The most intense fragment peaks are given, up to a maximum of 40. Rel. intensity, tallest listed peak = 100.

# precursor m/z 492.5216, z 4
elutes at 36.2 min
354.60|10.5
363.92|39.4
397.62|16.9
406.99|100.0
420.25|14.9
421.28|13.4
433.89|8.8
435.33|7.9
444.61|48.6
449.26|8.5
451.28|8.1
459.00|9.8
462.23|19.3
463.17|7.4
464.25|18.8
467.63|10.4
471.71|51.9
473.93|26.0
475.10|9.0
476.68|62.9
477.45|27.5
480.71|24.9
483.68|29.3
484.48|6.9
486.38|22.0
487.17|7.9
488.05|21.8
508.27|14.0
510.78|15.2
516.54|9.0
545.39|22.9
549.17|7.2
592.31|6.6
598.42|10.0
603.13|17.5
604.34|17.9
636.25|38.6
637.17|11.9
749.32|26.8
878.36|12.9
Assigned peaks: {"406.99": "b5(3+)", "420.25": "y3", "444.61": "b6(3+)", "476.68": "b3(2+)", "488.05": "parent-H2O(4+)", "508.27": "y8(2+)", "545.39": "b4(2+)", "549.17": "y4", "636.25": "y5", "637.17": "y5 13C", "749.32": "y6", "878.36": "y7"}
Call: (tmtpro)-NTK(tmtpro)HEISEMNR (firm)
Modifications: a TMTpro tag on the N-terminus and a TMTpro tag on K3
Elemental formula: C70[13C]14H141N21[15N]4O26S
Error: +1.1 ppm
Intensity explained: 45%
Bonds covered: 6 of 10
Species: Homo sapiens
Residues the ladder does not order: N1-K3, M9-R11

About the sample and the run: Organism: Homo sapiens. The proteins underwent trypsin digestion. Instrument: Orbitrap Fusion Lumos, CID. MS2 resolution: low (0.5 m/z tolerance).